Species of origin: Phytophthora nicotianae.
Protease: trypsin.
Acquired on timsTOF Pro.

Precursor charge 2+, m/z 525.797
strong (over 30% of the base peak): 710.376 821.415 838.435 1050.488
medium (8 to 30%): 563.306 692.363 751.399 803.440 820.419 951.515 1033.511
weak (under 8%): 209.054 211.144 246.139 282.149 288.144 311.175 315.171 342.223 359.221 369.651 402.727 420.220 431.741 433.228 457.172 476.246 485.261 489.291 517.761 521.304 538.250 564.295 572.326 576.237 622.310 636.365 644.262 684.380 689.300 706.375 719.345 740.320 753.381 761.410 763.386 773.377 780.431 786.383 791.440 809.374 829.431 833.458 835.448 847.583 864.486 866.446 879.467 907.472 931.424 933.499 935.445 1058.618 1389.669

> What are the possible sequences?
1. VLQFTTDVK, probability 0.99

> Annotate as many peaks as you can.
838.435,y_7
710.376,y_6
821.415,y_7-NH3
951.515,y_8
563.306,y_5
820.419,y_7-H2O
692.363,y_6-H2O
933.499,y_8-H2O

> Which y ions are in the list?
y5, y6, y7 and y8.

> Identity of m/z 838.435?
Assignment for m/z 838.435: y_7, i.e. the last 7 residues (QFTTDVK), charge 1+.

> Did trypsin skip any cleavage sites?
No missed sites.

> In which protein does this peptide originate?
Uncharacterized protein (L917_07008, W2LCP9), residues 1128 to 1136 (shared; other genes: 4).